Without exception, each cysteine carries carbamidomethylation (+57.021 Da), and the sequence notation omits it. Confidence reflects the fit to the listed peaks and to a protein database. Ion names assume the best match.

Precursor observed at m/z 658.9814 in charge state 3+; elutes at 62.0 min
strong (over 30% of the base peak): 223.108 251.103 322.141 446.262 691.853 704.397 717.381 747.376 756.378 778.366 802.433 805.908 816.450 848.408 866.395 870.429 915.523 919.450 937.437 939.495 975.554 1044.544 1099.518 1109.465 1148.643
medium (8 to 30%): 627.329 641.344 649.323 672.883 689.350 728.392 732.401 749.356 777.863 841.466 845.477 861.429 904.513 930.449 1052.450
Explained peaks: 223.108 (a2), 251.103 (b2), 322.141 (b3), 446.262 (y4), 689.350 (y6), 749.356 (y13^2), 777.863 (y14^2), 778.366 (y14^2 isotope), 802.433 (y7), 939.495 (y8), 1099.518 (y9)
Call: SYAVGPSDVCHIQDPTTK [0.99]
Molecular formula: C84H131N23O30S
Calculated mass: 1973.9153 Da
Precursor mass error: +3.6 ppm
Cleavages seen: 9 of 17
Precursor neutral mass: 1973.922 Da
Stretches of unproven order: S1-Y2, P6-V9, Q13-D14, P15-K18

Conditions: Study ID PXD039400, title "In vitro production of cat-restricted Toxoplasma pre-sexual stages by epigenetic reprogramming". The study covers Homo sapiens and Toxoplasma gondii RH. Conditions of this sample: strain: RH AP2XII-1 mAID / AP2XI-2 mAID; material: infected human foreskin fibroblast cells; genotype: AP2XII-1 and AP2XI-2 conditional double knockdown (auxin-inducible degron); treatment: indole-3-acetic acid (AP2 depletion); time: 48 h; medium: DMEM with 10% fetal bovine serum. Digested with trypsin. Run on Q Exactive HF.